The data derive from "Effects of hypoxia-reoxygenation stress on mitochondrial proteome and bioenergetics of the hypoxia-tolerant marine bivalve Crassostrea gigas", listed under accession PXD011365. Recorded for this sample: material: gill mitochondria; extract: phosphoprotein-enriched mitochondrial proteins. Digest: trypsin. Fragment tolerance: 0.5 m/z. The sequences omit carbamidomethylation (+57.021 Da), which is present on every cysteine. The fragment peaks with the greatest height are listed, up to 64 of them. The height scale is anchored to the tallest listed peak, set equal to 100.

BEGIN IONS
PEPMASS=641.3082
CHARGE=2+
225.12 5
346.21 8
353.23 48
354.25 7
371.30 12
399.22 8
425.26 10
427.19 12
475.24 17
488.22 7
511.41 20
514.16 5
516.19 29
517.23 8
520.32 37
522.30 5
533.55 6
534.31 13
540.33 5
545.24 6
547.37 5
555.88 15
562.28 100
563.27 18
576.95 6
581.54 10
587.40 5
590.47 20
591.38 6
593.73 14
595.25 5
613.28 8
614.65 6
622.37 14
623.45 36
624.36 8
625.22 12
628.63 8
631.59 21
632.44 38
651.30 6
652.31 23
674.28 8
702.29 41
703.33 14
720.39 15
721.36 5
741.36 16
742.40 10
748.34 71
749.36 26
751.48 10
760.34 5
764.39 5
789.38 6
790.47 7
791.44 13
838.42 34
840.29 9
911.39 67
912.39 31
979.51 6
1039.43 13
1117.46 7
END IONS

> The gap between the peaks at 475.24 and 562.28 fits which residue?
With a residue mass of 87.03, serine (S) matches the gap of 87.04.

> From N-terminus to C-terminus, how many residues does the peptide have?
A total of 10 residues.

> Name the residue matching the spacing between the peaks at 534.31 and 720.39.
The difference is 186.08, which corresponds to tryptophan (W), residue mass 186.08.

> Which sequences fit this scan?
ELQYWSEQAK
Estimated probability: 0.99

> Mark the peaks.
225.12 (b2-H2O); 346.21 (y3); 353.23 (b3-H2O); 371.30 (b3); 475.24 (y4); 511.41 (y8-H2O^2); 516.19 (b4-H2O); 520.32 (y8^2); 534.31 (b4); 545.24 (y5-NH3); 562.28 (y5); 563.27 (y5 M+1); 576.95 (y9^2); 632.44 (p-H2O^2); 702.29 (b5-H2O); 720.39 (b5); 721.36 (b5 M+1); 748.34 (y6); 749.36 (y6 M+1); 789.38 (b6-H2O); 790.47 (b6-NH3); 911.39 (y7); 912.39 (y7 M+1); 1039.43 (y8); 1117.46 (b9-H2O)

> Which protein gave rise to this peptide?
Caseinolytic peptidase B-like protein (A0A8W8KT93), residues 503 to 512; the same sequence is also encoded elsewhere (other genes: 2).

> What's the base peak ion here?
The peak at m/z 562.28 is y5: the last 5 residues (SEQAK), charge 1+.